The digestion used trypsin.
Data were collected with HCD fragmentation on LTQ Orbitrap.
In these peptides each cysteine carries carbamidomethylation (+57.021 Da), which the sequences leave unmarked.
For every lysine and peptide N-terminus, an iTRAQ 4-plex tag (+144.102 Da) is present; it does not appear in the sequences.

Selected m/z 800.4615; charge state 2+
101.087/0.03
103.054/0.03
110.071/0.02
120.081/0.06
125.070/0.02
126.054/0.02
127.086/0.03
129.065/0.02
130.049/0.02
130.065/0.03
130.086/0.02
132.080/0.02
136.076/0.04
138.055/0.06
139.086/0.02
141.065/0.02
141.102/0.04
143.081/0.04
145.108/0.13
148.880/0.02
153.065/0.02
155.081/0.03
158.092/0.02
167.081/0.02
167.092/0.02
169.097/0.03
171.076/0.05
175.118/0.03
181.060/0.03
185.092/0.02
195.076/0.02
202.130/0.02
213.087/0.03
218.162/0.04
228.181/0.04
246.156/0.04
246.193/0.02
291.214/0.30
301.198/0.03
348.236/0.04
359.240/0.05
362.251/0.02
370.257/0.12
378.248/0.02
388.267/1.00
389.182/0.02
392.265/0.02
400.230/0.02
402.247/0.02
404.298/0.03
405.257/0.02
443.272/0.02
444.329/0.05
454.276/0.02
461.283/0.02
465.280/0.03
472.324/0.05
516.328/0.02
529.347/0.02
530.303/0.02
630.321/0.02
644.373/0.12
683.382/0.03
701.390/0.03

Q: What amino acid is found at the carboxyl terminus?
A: Lysine, K.

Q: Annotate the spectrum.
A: 127.086 int GP-CO, 145.108 intact tag, 155.081 int GP, 185.092 int DP-CO, 213.087 int DP, 218.162 a(1), 246.156 b(1), 291.214 y(1), 359.240 b(2), 370.257 y(2)-H2O, 388.267 y(2), 444.329 a(3), 472.324 b(3), 529.347 b(4), 644.373 b(5), 683.382 b(6)-H2O, 701.390 b(6)

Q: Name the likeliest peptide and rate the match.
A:
1. TLLGDGPVVTDPK (99%)

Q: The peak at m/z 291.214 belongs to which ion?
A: The peak at m/z 291.214 is y(1): the last residue (K), charge 1+.

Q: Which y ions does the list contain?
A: y1 and y2.